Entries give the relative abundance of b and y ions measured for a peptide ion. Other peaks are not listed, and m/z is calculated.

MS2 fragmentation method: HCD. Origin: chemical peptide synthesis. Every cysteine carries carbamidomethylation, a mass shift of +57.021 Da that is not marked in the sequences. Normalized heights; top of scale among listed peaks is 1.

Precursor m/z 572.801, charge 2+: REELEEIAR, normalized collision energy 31
BEGIN PEAKS
175.12 = 0.92 <y1>
246.16 = 0.08 <y2>
286.15 = 0.09 <b2>
329.16 = 0.02 <b5^2>
359.24 = 0.43 <y3>
393.69 = 0.05 <b6^2>
415.19 = 0.20 <b3>
450.23 = 0.03 <b7^2>
488.28 = 0.23 <y4>
528.28 = 0.09 <b4>
617.33 = 0.08 <y5>
657.32 = 0.31 <b5>
730.41 = 0.27 <y6>
786.36 = 1.00 <b6>
859.45 = 0.21 <y7>
899.45 = 0.43 <b7>
970.48 = 0.66 <b8>
988.49 = 0.46 <y8>
END PEAKS

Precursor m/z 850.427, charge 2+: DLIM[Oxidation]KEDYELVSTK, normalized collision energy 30
BEGIN PEAKS
147.11 = 0.27 <y1>
229.12 = 0.62 <b2>
248.16 = 0.28 <y2>
335.19 = 1.00 <y3>
342.20 = 0.47 <b3>
434.26 = 0.31 <y4>
489.24 = 0.23 <b4>
547.34 = 0.24 <y5>
577.26 = 0.10 <b9^2>
606.31 = 0.13 <y10^2>
617.33 = 0.02 <b5>
633.80 = 0.06 <b10^2>
676.39 = 0.12 <y6>
679.83 = 0.72 <y11^2>
726.85 = 0.03 <b12^2>
736.37 = 0.52 <y12^2>
746.38 = 0.13 <b6>
792.91 = 0.32 <y13^2>
839.45 = 0.23 <y7>
861.40 = 0.15 <b7>
954.48 = 0.36 <y8>
1024.47 = 0.10 <b8>
1083.52 = 0.75 <y9>
1153.51 = 0.21 <b9>
1211.62 = 0.63 <y10>
1266.59 = 0.12 <b10>
1358.65 = 0.29 <y11>
1365.66 = 0.13 <b11>
1471.73 = 0.07 <y12>
END PEAKS

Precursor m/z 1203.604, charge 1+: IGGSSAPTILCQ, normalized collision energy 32
BEGIN PEAKS
147.08 = 0.07 <y1>
171.11 = 0.06 <b2>
228.13 = 0.03 <b3>
307.11 = 0.77 <y2>
315.17 = 0.09 <b4>
402.20 = 0.02 <b5>
420.19 = 0.32 <y3>
473.24 = 0.32 <b6>
533.28 = 0.11 <y4>
570.29 = 0.03 <b7>
634.32 = 0.04 <y5>
671.34 = 0.21 <b8>
731.38 = 1.00 <y6>
784.42 = 0.16 <b9>
802.41 = 0.10 <y7>
897.50 = 0.05 <b10>
END PEAKS

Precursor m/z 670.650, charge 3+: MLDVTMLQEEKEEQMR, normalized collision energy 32
BEGIN PEAKS
175.12 = 0.38 <y1>
245.13 = 0.47 <b2>
360.16 = 0.44 <b3>
434.22 = 0.12 <y3>
563.26 = 0.12 <y4>
603.77 = 0.09 <y9^2>
660.32 = 0.38 <y10^2>
692.30 = 0.12 <y5>
725.84 = 0.31 <y11^2>
776.36 = 0.97 <y12^2>
820.40 = 0.34 <y6>
825.89 = 0.31 <y13^2>
883.41 = 1.00 <y14^2>
939.95 = 0.41 <y15^2>
949.44 = 0.34 <y7>
1078.48 = 0.62 <y8>
1206.54 = 0.56 <y9>
1319.63 = 0.16 <y10>
END PEAKS

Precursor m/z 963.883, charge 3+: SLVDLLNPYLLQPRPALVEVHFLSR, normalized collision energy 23
BEGIN PEAKS
201.12 = 0.14 <b2>
300.19 = 0.03 <b3>
415.22 = 0.10 <b4>
528.30 = 0.14 <b5>
641.39 = 0.14 <b6>
755.43 = 0.10 <b7>
760.94 = 0.17 <y13^2>
824.97 = 0.14 <y14^2>
881.51 = 0.10 <y15^2>
1068.11 = 1.00 <y18^2>
1125.13 = 0.76 <y19^2>
1181.67 = 0.41 <y20^2>
1238.22 = 0.07 <y21^2>
1295.73 = 0.21 <y22^2>
END PEAKS

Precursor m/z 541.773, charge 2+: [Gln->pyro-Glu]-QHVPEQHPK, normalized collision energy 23
BEGIN PEAKS
244.17 = 0.12 <y2>
249.10 = 0.45 <b2>
348.17 = 0.83 <b3>
368.19 = 0.02 <y6^2>
381.22 = 0.03 <y3>
417.73 = 0.03 <y7^2>
509.28 = 0.03 <y4>
574.26 = 0.02 <b5>
638.33 = 0.03 <y5>
702.32 = 0.02 <b6>
735.38 = 1.00 <y6>
834.45 = 0.08 <y7>
839.38 = 0.08 <b7>
END PEAKS

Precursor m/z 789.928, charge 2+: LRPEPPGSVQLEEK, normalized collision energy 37
BEGIN PEAKS
147.11 = 0.44 <y1>
270.19 = 0.56 <b2>
276.16 = 0.50 <y2>
405.20 = 0.21 <y3>
417.73 = 0.24 <b8^2>
467.26 = 0.07 <b9^2>
496.29 = 1.00 <b4>
518.28 = 0.26 <y4>
531.29 = 0.21 <b10^2>
542.29 = 0.15 <y10^2>
587.83 = 0.16 <b11^2>
593.34 = 0.12 <b5>
646.34 = 0.08 <y5>
652.35 = 0.04 <b12^2>
716.88 = 0.04 <b13^2>
745.41 = 0.06 <y6>
747.41 = 0.20 <b7>
834.45 = 0.52 <b8>
889.46 = 0.07 <y8>
933.52 = 0.60 <b9>
986.52 = 0.13 <y9>
1061.57 = 0.85 <b10>
1083.57 = 0.54 <y10>
1174.66 = 0.21 <b11>
1303.70 = 0.46 <b12>
1309.66 = 0.11 <y12>
1432.74 = 0.18 <b13>
END PEAKS